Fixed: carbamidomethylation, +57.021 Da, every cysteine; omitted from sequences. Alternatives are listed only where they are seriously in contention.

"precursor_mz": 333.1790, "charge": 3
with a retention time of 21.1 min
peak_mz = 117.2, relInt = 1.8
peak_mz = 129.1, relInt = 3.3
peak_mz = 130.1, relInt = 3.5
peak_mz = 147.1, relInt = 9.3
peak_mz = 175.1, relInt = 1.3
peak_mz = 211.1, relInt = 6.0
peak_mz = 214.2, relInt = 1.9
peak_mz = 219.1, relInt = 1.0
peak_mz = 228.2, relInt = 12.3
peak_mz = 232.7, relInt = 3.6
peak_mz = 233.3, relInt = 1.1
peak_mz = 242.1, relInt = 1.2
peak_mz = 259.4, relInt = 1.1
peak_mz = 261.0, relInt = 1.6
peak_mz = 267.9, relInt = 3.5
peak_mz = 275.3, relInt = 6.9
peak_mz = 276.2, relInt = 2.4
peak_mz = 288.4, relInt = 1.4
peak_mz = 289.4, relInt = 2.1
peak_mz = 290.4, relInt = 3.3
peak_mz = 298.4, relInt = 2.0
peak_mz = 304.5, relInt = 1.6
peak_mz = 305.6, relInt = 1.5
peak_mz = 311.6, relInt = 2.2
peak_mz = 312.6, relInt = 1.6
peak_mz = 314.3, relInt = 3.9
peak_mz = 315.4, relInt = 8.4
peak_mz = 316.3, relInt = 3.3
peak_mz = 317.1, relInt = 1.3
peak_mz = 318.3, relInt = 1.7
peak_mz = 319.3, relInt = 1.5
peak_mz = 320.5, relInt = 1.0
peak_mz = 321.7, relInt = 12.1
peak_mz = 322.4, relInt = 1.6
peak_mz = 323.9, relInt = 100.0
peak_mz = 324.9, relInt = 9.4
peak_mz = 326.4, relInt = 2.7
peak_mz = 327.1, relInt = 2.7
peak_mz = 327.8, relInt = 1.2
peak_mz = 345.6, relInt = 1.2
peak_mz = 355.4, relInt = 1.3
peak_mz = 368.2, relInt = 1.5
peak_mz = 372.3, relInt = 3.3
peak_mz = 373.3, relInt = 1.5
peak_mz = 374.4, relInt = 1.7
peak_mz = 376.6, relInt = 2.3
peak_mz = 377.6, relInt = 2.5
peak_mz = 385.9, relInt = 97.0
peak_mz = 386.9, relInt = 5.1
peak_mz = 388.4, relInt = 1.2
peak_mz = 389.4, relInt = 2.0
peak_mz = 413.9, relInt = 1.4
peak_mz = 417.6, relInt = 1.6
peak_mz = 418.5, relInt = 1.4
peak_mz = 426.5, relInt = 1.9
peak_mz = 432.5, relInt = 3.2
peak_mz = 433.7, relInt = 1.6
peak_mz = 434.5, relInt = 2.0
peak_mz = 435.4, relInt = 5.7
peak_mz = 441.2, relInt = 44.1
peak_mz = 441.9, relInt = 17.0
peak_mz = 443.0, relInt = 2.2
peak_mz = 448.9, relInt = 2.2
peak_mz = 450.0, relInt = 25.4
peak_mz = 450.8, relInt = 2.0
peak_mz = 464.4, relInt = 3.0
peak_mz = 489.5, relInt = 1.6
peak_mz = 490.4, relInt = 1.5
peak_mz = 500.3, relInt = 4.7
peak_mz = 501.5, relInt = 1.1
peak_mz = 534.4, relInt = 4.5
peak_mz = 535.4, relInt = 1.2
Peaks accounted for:
- y1, 147.1
- b2, 228.2
- b4^2, 232.7
- y6^2, 385.9
- y7^2, 450.0
- b4, 464.4
- y4, 534.4
- y4 13C, 535.4
Proposed peptide: VQVHCLNK
Confidence: firm, 99%
Competing matches: -
Mass error: -2.3 ppm
Intensity explained: 33%
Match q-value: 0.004
Source protein: Sortilin-related receptor (Sorl1, O88307)
Location: 1627-1634
Stretches of unproven order: V3-H4, C5-N7

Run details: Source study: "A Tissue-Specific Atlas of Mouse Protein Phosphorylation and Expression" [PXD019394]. The sample originates from Mus musculus. Conditions of this sample: run type: fraction series; material: brain; extract: whole proteome, in-gel tryptic digest; fraction: 2. Proteins were subjected to digestion with trypsin. Setup: LTQ Orbitrap, CID. Expect fragment mass errors of up to 0.5 m/z.